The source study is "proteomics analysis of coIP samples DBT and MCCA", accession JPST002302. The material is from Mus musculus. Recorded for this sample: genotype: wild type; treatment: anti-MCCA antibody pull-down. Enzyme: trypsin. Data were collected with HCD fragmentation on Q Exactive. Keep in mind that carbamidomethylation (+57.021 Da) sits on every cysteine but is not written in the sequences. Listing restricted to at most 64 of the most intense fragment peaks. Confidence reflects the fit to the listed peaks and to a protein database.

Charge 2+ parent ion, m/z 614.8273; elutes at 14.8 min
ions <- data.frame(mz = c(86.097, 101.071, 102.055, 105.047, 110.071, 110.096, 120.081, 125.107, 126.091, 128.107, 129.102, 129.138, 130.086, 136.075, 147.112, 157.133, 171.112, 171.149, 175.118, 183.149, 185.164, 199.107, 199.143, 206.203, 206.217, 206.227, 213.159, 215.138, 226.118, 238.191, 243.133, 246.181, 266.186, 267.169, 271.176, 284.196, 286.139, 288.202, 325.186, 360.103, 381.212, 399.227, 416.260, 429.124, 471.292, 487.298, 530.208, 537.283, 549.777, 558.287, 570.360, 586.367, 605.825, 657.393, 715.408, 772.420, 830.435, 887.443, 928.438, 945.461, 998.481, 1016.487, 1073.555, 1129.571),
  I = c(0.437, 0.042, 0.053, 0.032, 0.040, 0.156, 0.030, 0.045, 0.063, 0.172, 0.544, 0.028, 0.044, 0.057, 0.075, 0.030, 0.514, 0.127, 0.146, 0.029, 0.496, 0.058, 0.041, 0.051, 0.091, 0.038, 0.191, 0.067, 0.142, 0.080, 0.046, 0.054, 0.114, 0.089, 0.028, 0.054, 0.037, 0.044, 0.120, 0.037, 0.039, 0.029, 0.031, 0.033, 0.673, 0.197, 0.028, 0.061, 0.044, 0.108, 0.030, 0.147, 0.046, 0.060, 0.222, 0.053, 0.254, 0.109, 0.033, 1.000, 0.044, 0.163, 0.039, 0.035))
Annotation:
| m/z | ion |
|---|---|
| 175.118 | y1 +R |
| 288.202 | y2 +L |
| 416.260 | y3 +Q |
| 487.298 | y4 +A |
| 586.367 | y5 +V |
| 715.408 | y6 +E |
| 830.435 | y7 +D |
| 945.461 | y8 +D |
| 1073.555 | y9 +K |
| 537.283 | y9^2 |
| 284.196 | b2 +[Acetyl]-LK |
| 399.227 | b3 +D |
| 271.176 | y2-17 |
| 928.438 | y8-17 |
| 266.186 | b2-18 |
| 267.169 | b2-17 |
| 381.212 | b3-18 |
| 128.107 | a1 |
| 605.825 | precursor-18^2 |
| 360.103 | internal DDE |
| 86.097 | L/I immonium |
| 101.071 | Q immonium |
| 102.055 | E immonium |
Hits:
1. [Acetyl]-LKDDEVAQLR [80%]
Neutral mass: 1227.640 Da